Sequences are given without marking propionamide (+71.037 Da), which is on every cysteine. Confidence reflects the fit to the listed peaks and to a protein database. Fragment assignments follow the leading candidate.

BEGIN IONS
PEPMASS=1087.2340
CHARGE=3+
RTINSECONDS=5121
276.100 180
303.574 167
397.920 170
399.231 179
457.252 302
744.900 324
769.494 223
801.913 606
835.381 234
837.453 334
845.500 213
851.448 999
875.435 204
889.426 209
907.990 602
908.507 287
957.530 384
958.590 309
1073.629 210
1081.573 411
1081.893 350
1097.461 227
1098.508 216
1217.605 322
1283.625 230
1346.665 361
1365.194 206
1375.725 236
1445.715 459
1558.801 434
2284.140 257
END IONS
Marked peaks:
399.231 b(3)
744.900 b(13)(2+)
801.913 b(14)(2+)
845.500 b(7)
851.448 b(15)(2+)
889.426 y(7)
907.990 b(16)(2+)
957.530 b(17)(2+)
958.590 b(8)
1073.629 b(9)
1081.573 precursor-NH3(3+)
1217.605 y(10)
1346.665 y(11)
1375.725 b(24)(2+)
1445.715 y(12)
1558.801 y(13)
2284.140 y(20)-H2O
Putative IDs:
1) LERPVIHIDQTGENVLVETLNHELYEAK	90%
Explained intensity: 66%
Backbone bonds with an ion: 12 of 27
Organism: Bos taurus

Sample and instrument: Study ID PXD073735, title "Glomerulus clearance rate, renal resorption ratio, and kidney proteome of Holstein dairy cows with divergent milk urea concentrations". Sample origin: Bos taurus. Experimental condition: strain: German Holstein; material: kidney cortex and medulla; medium: total mixed ration, 15% crude protein. The proteins had been digested by trypsin. Instrument: Q Exactive HF.